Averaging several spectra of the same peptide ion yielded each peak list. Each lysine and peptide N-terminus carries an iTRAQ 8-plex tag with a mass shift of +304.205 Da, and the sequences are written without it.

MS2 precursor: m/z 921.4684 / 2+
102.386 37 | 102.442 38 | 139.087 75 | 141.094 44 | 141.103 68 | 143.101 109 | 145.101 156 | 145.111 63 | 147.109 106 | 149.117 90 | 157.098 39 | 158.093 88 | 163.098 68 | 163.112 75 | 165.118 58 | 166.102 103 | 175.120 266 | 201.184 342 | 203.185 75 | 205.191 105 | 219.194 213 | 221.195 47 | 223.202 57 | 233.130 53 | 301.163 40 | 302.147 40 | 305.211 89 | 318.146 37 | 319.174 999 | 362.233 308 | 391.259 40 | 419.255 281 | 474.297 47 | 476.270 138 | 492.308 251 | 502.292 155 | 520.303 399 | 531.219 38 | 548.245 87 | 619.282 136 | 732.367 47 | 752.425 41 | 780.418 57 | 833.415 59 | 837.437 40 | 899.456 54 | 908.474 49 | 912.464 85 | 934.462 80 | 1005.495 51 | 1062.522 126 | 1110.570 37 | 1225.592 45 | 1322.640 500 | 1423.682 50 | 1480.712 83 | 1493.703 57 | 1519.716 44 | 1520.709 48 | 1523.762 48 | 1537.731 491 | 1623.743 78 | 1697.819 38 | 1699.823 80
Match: GGTPYGATTIAGGDGSR
Chance of being right: 0.99
Next best: none
PTMs: only the fixed ones
Calculated monoisotopic mass: 1840.9222 Da
Intensity explained: 60%
Residues whose order the peaks leave open: G12-D14, G15-S16
Fragment annotation:
| m/z | ion |
|---|---|
| 158.09 | y1-NH3 |
| 175.12 | y1 |
| 301.16 | y3-H2O |
| 302.15 | y3-NH3 |
| 305.21 | intact tag |
| 318.15 | internal PYG |
| 319.17 | y3 |
| 362.23 | b1 |
| 391.26 | a2 |
| 419.26 | b2 |
| 492.31 | a3 |
| 502.29 | b3-H2O |
| 520.30 | b3 |
| 531.22 | y6-NH3 |
| 548.25 | y6 |
| 619.28 | y7 |
| 732.37 | y8 |
| 752.43 | a5 |
| 780.42 | b5 |
| 833.42 | y9 |
| 837.44 | b6 |
| 908.47 | b7 |
| 912.46 | p-H2O²⁺ |
| 934.46 | y10 |
| 1005.50 | y11 |
| 1062.52 | y12 |
| 1110.57 | b9 |
| 1225.59 | y13 |
| 1322.64 | y14 |
| 1423.68 | y15 |
| 1480.71 | y16 |
| 1523.76 | b14 |

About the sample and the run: Species of origin: Escherichia coli. Fragmentation | HCD.